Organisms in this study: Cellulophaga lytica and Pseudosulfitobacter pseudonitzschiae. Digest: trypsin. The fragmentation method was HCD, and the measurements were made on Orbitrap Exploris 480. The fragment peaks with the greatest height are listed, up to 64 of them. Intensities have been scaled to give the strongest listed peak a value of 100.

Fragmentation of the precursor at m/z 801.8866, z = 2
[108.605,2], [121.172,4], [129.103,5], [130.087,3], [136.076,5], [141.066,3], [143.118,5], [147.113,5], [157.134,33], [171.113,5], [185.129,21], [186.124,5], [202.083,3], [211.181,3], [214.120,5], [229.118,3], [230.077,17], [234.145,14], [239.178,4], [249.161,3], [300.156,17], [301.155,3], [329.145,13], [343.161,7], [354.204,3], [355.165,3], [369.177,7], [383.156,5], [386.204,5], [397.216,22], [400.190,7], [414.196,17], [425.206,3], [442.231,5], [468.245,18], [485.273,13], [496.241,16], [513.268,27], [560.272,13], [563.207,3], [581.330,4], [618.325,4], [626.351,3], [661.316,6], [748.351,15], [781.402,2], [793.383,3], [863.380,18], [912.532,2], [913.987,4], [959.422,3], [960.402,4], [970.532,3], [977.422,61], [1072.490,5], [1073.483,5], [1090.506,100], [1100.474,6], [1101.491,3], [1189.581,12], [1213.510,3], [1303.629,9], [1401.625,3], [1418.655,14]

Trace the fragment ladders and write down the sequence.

A precursor at m/z 801.8866 with charge 2+ means a neutral mass of 1601.759 Da.

y series, read from the C-terminus, starting from water plus a proton (19.018):
y1 147.113: +128.095 = K
y2 234.145: +87.032 = S
y4 560.272: +326.127 = a mass that would fit Y + Y
y5 661.316: +101.044 = T
y6 748.351: +87.035 = S
y7 863.380: +115.029 = D
y8 977.422: +114.042 = N
y9 1090.506: +113.084 = L/I
y10 1189.581: +99.075 = V
y11 1303.629: +114.048 = N
y12 1418.655: +115.026 = D
Intact peptide (MH+) less the final y ion: 184.11 = a gap (could be A + L/I, in either order)

In the b series, reading runs from the N-terminus and begins at a proton (1.007):
b2 185.129: +184.122 = a gap (could be A + L/I, in either order)
b3 300.156: +115.027 = D
b4 414.196: +114.040 = N
b5 513.268: +99.072 = V
b6 626.351: +113.083 = L/I

Result: <184.122>DNVLNDST<326.127>SK, incomplete where a mass is shown. Read L as L or I.

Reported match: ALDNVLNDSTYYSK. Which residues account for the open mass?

184.122 = AL (calculated 184.121)
326.127 = YY (calculated 326.127)
Total: 1601.757 Da calculated, 1601.759 Da from the precursor.

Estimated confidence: very high, 99%
Annotated peaks:
147.113 y1+
234.145 y2+
560.272 y4+
661.316 y5+
748.351 y6+
863.380 y7+
977.422 y8+
1090.506 y9+
1189.581 y10+
1303.629 y11+
1418.655 y12+
185.129 b2+
300.156 b3+
414.196 b4+
513.268 b5+
626.351 b6+
129.103 y1-H2O+
130.087 y1-NH3+
960.402 y8-NH3+
1072.490 y9-H2O+
1073.483 y9-NH3+
1401.625 y12-NH3+
496.241 b5-NH3+
157.134 a2+
386.204 a4+
485.273 a5+
186.124 int NV-CO
202.083 int DN-CO
214.120 int NV
229.118 int LD
230.077 int DN
329.145 int DNV
343.161 int LDN
442.231 int LDNV
136.076 Imm-Y